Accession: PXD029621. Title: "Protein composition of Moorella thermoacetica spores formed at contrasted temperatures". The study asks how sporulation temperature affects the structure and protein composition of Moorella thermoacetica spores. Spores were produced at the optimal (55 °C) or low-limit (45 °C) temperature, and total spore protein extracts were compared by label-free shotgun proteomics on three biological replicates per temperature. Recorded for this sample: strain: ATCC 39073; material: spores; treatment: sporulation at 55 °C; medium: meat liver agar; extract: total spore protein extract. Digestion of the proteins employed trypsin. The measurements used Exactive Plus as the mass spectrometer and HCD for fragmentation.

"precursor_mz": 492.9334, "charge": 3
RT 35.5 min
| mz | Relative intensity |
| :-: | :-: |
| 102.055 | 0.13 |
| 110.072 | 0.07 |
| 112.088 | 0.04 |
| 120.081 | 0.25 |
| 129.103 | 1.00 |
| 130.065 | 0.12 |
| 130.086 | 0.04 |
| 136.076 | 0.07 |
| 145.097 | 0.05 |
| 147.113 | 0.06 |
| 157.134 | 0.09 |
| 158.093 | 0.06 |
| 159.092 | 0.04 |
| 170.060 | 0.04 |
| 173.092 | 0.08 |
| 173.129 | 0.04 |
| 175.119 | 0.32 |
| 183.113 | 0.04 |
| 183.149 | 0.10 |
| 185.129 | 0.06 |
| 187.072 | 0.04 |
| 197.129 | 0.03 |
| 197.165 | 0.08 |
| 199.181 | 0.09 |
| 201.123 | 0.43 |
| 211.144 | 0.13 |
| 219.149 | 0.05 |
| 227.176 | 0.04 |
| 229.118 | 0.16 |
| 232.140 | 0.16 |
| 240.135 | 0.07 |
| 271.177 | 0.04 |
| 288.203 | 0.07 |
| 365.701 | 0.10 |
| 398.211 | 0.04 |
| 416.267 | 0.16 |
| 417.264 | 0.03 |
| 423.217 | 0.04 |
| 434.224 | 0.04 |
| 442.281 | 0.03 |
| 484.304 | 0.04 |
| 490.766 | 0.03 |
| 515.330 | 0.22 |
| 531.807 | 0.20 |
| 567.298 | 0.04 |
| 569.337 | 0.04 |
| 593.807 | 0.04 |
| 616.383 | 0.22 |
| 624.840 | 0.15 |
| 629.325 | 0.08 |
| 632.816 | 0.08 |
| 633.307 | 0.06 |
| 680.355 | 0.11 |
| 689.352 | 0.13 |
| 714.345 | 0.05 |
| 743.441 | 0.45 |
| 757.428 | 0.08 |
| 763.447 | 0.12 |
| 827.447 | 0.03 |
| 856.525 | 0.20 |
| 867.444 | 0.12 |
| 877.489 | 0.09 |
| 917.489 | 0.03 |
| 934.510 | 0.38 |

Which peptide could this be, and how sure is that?
* VEGEKGNFTVQIR 0.99

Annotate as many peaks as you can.
imm E: 102.055
imm R-17: 112.088
imm F: 120.081
y1-17: 158.093
y1: 175.119
internal-EG: 187.072
a2: 201.123
b2: 229.118
y2-17: 271.177
y2: 288.203
y4: 515.330
y9^2: 531.807
y5: 616.383
y11^2: 624.840
y12-18^2: 680.355
b7: 714.345
y6: 763.447
y7: 877.489
y8-17: 917.489
y8: 934.510

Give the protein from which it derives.
4Fe-4S ferredoxin, iron-sulfur binding protein (Moth_1194, Q2RJ81), residues 91 to 103; the same sequence is also encoded elsewhere (other genes: 2).

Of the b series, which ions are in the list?
b2 and b7.